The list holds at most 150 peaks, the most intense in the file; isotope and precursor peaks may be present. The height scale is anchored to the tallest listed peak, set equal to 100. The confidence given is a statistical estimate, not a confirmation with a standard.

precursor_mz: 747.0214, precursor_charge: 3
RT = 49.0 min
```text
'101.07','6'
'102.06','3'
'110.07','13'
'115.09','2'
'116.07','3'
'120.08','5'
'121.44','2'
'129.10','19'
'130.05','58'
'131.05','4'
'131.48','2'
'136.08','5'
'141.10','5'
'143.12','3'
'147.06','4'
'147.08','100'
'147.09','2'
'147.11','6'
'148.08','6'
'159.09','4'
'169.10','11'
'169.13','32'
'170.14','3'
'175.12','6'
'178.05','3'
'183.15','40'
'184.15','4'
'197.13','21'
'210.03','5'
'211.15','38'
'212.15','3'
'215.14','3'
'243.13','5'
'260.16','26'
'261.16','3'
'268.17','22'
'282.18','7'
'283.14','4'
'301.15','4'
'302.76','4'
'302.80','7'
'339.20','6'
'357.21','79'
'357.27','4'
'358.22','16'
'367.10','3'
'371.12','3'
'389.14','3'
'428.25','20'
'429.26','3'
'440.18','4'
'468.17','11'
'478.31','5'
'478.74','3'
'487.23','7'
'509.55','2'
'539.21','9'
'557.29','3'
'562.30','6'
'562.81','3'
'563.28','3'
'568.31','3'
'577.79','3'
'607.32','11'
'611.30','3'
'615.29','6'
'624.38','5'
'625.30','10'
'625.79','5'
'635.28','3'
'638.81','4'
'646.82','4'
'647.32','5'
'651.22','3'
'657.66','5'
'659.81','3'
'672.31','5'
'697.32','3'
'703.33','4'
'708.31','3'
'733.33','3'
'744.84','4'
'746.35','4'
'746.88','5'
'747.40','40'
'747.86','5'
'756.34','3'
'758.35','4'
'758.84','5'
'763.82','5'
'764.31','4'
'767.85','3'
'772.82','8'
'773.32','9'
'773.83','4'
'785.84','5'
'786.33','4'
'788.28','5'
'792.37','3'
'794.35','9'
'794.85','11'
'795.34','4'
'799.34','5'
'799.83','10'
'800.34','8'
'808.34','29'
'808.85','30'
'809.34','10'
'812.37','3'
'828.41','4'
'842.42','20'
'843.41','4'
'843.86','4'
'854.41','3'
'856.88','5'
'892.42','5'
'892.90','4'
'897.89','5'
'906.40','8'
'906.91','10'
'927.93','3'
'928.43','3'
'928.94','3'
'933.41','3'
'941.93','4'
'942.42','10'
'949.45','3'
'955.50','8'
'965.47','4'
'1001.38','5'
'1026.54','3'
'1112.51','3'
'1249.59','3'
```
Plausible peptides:
1) DGKWQNVHFHC(+47.98)SGAPVAPLQ 85%
2) anything else 15%
Modified residues: trioxidation on C11
Calculated monoisotopic mass: 2238.0276 Da
Intensity explained: 65%
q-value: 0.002
Stretches of unproven order: D1-K3, N6-V7, F9-H10, C11-G13
Interpreted peaks:
101.07,imm Q
110.07,imm H
120.08,imm F
130.05,y1-NH3
131.05,y1-NH3 M+1
141.10,int(AP-CO)
147.08,y1
148.08,y1 M+1
159.09,imm W
169.10,int(AP)
169.13,int(PV-CO)
170.14,int(PV-CO) M+1
183.15,int(PL-CO)
184.15,int(PL-CO) M+1
197.13,int(PV)
211.15,int(PL)
243.13,y2-NH3
260.16,y2
261.16,y2 M+1
268.17,int(APV)
282.18,int(APL)
283.14,b3-H2O
301.15,b3
339.20,y3-H2O
357.21,y3
358.22,y3 M+1
367.10,int(C(+47.98)SGA)
428.25,y4
429.26,y4 M+1
478.31,int(PVAPL)
487.23,b4
557.29,int(KWQN)
615.29,b5
624.38,y6
625.30,b10(2+)
625.79,b10(2+) M+1
697.32,y13-H2O(2+)
763.82,b13-H2O(2+)
772.82,b13(2+)
773.32,b13(2+) M+1
773.83,b13(2+) M+2
799.34,b14-H2O(2+)
799.83,b14-NH3(2+)
808.34,b14(2+)
808.85,b14(2+) M+1
809.34,b14(2+) M+2
828.41,b7
856.88,b15(2+)
897.89,b16-NH3(2+)
906.40,b16(2+)
906.91,b16(2+) M+1
933.41,b17-NH3(2+)
941.93,b17(2+)
965.47,b8
1249.59,b10

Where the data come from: The study covers Mus musculus and Rattus norvegicus. Proteins were cut into peptides with trypsin. Precursor fragmentation: HCD.